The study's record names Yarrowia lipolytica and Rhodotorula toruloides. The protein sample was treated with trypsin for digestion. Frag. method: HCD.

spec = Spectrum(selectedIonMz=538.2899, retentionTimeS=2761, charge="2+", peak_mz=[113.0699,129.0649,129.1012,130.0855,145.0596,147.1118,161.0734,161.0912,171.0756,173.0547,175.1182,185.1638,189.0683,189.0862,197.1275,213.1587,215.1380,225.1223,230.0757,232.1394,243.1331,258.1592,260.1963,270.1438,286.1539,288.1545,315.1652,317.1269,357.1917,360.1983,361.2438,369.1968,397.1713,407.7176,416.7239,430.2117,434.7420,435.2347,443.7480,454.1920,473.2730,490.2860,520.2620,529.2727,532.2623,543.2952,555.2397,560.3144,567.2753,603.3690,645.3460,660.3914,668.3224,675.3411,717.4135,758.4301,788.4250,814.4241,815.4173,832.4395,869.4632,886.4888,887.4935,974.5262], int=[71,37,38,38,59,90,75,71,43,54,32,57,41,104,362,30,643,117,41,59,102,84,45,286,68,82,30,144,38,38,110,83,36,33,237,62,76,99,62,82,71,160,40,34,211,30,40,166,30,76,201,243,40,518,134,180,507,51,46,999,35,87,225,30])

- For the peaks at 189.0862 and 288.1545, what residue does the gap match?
  It works out to 99.0683, which fits valine (V) (residue mass 99.0684).

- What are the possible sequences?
  TSVIDSLNAR, 99%

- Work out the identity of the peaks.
  161.0912 a2
171.0756 b2-H2O
175.1182 y1
189.0862 b2
270.1438 b3-H2O
288.1545 b3
315.1652 internal SLN
360.1983 y3
560.3144 y5
675.3411 y6
788.4250 y7
887.4935 y8
974.5262 y9
Apparently also in the isolation window: EIDGGLETLK/2 at m/z 537.79, with y1 147.1118, b2 243.1331, y2 260.1963, y3 361.2438, y4 490.2860, y5 603.3690, y6 660.3914, y7 717.4135, y8 832.4395